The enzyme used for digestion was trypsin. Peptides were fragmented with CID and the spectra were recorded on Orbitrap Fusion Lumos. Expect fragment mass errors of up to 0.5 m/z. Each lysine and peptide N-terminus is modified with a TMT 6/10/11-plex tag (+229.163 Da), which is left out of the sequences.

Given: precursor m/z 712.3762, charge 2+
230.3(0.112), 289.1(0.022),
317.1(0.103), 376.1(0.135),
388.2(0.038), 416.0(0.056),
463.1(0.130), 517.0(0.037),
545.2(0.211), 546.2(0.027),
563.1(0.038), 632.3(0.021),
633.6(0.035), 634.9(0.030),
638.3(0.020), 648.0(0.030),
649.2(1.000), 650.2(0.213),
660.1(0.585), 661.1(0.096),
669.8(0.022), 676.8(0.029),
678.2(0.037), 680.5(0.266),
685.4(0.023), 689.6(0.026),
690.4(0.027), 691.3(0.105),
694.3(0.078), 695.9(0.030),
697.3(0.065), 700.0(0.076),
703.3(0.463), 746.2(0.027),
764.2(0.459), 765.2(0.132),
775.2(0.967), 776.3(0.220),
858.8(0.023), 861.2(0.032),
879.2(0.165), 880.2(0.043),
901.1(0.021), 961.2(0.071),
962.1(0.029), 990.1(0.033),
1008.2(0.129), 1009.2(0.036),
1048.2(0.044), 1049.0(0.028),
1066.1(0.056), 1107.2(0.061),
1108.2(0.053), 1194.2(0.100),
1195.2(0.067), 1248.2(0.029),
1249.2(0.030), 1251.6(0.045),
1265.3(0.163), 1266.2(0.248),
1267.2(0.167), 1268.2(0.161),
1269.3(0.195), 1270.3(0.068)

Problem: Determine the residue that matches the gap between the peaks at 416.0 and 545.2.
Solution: The separation is 129.2, consistent with glutamate (E) at residue mass 129.0.

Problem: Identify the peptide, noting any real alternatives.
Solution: SVEDDWSK - 99%

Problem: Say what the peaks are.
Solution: 376.1: y(1) | 463.1: y(2) | 649.2: y(3) | 764.2: y(4) | 879.2: y(5) | 1008.2: y(6) | 317.1: b(1) | 416.0: b(2) | 545.2: b(3) | 660.1: b(4) | 775.2: b(5) | 961.2: b(6) | 1048.2: b(7) | 746.2: y(4)-H2O | 861.2: y(5)-H2O | 289.1: a(1) | 388.2: a(2) | 703.3: precursor-H2O++ | 546.2: b(3) iso1 | 650.2: y(3) iso1 | 661.1: b(4) iso1 | 765.2: y(4) iso1 | 776.3: b(5) iso1 | 880.2: y(5) iso1 | 962.1: b(6) iso1 | 1009.2: y(6) iso1 | 1049.0: b(7) iso1

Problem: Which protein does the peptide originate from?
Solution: ATP-dependent RNA helicase DDX3Y (DDX3Y, O15523), residues 129 to 136.

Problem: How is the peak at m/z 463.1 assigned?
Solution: m/z 463.1 = y(2); the last 2 residues (SK), charge 1+.

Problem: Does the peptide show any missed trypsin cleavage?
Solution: None present.

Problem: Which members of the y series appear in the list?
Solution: y1, y2, y3, y4, y5 and y6.